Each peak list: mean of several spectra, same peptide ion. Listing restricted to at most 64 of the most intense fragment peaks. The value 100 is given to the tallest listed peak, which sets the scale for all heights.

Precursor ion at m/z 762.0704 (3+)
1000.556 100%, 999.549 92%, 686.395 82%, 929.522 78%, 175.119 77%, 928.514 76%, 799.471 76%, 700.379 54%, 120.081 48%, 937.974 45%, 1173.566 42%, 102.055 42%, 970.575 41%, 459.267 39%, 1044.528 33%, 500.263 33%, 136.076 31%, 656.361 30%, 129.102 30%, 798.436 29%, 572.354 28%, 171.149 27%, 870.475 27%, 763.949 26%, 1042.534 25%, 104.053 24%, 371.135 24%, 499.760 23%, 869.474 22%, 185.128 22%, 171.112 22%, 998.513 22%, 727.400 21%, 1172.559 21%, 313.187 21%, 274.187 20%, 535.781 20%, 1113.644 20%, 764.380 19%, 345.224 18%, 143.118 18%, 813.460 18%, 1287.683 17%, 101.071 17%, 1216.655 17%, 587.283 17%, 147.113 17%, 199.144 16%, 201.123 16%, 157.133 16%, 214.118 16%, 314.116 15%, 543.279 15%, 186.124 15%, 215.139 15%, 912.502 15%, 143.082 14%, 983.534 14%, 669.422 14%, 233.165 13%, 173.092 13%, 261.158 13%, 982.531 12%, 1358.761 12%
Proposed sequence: ADDKLIAAAEACIAELNLNAVR
How sure: confident, 99%
Modified residues: none
Molecular formula: C97H166N28O33S
Intensity explained: 50%
Protein: 5'-methylthioadenosine/S-adenosylhomocysteine nucleosidase (mtnN, P0AF12)
Location: 121-142
Order not fixed by the main ion series: A1-L5, A11-C12
Ions assigned: 175.119 -> y1+ | 274.187 -> y2+ | 345.224 -> y3+ | 459.267 -> y4+ | 572.354 -> y5+ | 686.395 -> y6+ | 799.471 -> y7+ | 928.514 -> y8+ | 999.549 -> y9+ | 543.279 -> b5+ | 656.361 -> b6+ | 727.400 -> b7+ | 798.436 -> b8+ | 869.474 -> b9+ | 998.513 -> b10+ | 499.760 -> b10++ | 1172.559 -> b12+ | 982.531 -> y9-NH3+ | 983.534 -> y19-NH3++ | 214.118 -> int AAA | 102.055 -> imm. E | 929.522 -> y8+ isotope | 1000.556 -> y9+ isotope

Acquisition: The sample was taken from Escherichia coli. Fragmentation was carried out by HCD.